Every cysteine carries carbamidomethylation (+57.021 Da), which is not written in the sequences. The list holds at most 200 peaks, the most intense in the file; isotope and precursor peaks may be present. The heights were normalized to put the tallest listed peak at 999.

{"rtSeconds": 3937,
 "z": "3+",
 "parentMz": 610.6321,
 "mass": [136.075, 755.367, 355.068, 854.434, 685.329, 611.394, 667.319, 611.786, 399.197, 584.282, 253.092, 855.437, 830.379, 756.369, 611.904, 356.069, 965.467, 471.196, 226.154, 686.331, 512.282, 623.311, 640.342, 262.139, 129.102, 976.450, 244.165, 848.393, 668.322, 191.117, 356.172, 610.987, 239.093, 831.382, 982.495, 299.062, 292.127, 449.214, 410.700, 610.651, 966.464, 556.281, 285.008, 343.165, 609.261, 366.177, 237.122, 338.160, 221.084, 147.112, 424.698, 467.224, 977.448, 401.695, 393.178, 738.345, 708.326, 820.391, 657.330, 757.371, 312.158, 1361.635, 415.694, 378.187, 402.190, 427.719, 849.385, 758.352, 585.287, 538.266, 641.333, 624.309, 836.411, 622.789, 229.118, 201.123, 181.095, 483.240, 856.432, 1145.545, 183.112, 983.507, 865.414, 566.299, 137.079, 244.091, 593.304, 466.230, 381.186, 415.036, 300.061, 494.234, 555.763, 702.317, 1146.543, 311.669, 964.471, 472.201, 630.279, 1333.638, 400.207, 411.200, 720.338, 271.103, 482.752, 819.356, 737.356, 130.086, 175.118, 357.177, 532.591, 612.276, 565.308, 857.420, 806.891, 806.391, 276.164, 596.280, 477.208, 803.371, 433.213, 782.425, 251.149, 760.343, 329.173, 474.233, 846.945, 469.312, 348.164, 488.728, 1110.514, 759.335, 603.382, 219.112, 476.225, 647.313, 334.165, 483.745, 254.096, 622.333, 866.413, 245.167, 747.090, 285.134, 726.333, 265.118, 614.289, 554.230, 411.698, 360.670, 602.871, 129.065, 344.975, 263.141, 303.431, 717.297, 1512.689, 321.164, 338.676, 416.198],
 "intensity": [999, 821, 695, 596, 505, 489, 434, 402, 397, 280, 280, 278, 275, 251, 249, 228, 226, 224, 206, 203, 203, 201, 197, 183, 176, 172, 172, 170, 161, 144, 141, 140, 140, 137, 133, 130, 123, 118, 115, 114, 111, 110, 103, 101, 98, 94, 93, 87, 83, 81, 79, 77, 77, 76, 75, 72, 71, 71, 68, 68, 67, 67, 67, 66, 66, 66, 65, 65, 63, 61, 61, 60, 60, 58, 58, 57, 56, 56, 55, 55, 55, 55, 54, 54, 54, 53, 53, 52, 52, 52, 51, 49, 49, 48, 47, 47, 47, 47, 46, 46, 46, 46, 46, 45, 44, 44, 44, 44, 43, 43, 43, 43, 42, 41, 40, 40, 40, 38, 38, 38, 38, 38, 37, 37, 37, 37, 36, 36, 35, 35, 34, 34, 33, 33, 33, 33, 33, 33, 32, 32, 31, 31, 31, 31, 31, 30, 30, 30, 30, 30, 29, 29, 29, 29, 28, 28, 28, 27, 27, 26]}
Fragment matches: 147.11 [y1]; 262.14 [y2]; 399.20 [y3]; 512.28 [y4]; 640.34 [y5]; 755.37 [y6]; 378.19 [y6^2]; 854.43 [y7]; 427.72 [y7^2]; 982.50 [y8]; 1145.55 [y9]; 806.39 [y13^2]; 219.11 [b2]; 356.17 [b3]; 471.20 [b4]; 584.28 [b5]; 685.33 [b6]; 343.17 [b6^2]; 848.39 [b7]; 424.70 [b7^2]; 976.45 [b8]; 488.73 [b8^2]; 538.27 [b9^2]; 129.10 [y1-H2O]; 130.09 [y1-NH3]; 381.19 [y3-H2O]; 622.33 [y5-H2O]; 623.31 [y5-NH3]; 311.67 [y5-H2O^2]; 312.16 [y5-NH3^2]; 737.36 [y6-H2O]; 738.35 [y6-NH3]; 965.47 [y8-NH3]; 483.24 [y8-NH3^2]; 338.16 [b3-H2O]; 667.32 [b6-H2O]; 334.17 [b6-H2O^2]; 830.38 [b7-H2O]; 415.69 [b7-H2O^2]; 191.12 [a2]; 657.33 [a6]; 201.12 [internal DL-CO]; 229.12 [internal DL]; 237.12 [internal TY-CO]; 244.09 [internal DQ]; 251.15 [internal LH]; 253.09 [internal HD]; 265.12 [internal TY]; 285.13 [internal FH]; 292.13 [internal YQ]; 357.18 [internal DQL]; 366.18 [internal HDL]; 393.18 [internal TYQ]; 467.22 [internal HDLT]; 494.23 [internal DQLH]; 136.08 [immonium Y]; 137.08 [immonium Y isotope]; 254.10 [internal HD isotope]; 263.14 [y2 isotope]; 416.20 [b7-H2O^2 isotope]; 472.20 [b4 isotope]; 483.75 [y8-NH3^2 isotope]; 585.29 [b5 isotope]; 624.31 [y5-NH3 isotope]; 668.32 [b6-H2O isotope]; 686.33 [b6 isotope]; 756.37 [y6 isotope]; 757.37 [y6 2nd isotope]; 806.89 [y13^2 isotope]; 831.38 [b7-H2O isotope]; 855.44 [y7 isotope]; 966.46 [y8-NH3 isotope]; 977.45 [b8 isotope]; 983.51 [y8 isotope]; 1146.54 [y9 isotope]
Top hit: AFHDLTYQVDQLHDK
Probability correct: 0.99
PTMs: none | Elemental formula: C82H120N22O26 | Theoretical neutral mass: 1828.8744 Da | Precursor error: +0.0 ppm | Matched intensity: 62% | Bonds covered: 13 of 14 | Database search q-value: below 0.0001 | Source protein: Spore membrane component (BATR1942_09340, A0ABM5LYI6) | Protein's organism: Bacillus atrophaeus | Observed mass: 1828.874 Da

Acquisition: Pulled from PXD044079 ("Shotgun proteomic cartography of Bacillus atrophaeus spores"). Source species: Bacillus atrophaeus ATCC 9372. Sample conditions: strain: ATCC 9372; material: spores; extract: SDS-PAGE single band, trypsin digest. Proteolysis was carried out with trypsin. For these measurements the instrument was Q Exactive HF.